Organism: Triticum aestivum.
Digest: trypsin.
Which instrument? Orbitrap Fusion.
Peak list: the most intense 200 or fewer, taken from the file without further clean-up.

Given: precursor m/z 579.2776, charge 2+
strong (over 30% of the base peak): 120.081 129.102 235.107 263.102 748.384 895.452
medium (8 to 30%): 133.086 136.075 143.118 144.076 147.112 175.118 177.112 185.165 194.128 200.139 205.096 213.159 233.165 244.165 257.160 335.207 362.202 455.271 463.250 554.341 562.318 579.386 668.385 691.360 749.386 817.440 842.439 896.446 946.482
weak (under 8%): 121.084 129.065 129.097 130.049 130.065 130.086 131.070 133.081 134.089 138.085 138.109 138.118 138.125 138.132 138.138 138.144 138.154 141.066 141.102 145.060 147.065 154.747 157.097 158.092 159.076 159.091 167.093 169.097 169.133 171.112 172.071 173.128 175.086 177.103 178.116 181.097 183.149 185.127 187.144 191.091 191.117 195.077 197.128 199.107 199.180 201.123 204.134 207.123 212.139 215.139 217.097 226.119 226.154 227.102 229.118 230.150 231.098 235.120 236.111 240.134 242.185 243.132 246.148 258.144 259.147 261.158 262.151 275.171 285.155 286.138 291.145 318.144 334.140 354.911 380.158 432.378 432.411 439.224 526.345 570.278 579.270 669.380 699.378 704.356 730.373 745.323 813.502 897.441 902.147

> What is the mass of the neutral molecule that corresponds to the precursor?
1156.541 Da, where the mass equals 2 times (m/z − 1.00728).

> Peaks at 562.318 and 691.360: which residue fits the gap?
The interval measures 129.042 and matches glutamate (E), residue mass 129.043.

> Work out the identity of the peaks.
120.081 (Imm-F); 121.084 (Imm-F isotope); 129.065 (internal GA); 129.102 (y(1)-H2O); 130.086 (y(1)-NH3); 145.060 (internal SG); 147.112 (y(1)); 177.103 (internal FG-CO); 200.139 (y(2)-H2O); 201.123 (y(2)-NH3); 205.096 (internal FG); 229.118 (internal EV); 235.107 (a(2)); 236.111 (a(2) isotope); 257.160 (y(3)-H2O); 258.144 (y(3)-NH3); 259.147 (y(3)-NH3 isotope); 263.102 (b(2)); 275.171 (y(3)); 286.138 (internal GEV); 334.140 (internal FGE); 362.202 (y(4)); 439.224 (y(9)-H2O²⁺); 463.250 (y(5)); 562.318 (y(6)); 691.360 (y(7)); 730.373 (y(8)-H2O); 748.384 (y(8)); 749.386 (y(8) isotope); 895.452 (y(9))

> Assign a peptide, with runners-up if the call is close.
DFFGEVTSGAK
Confidence: 0.99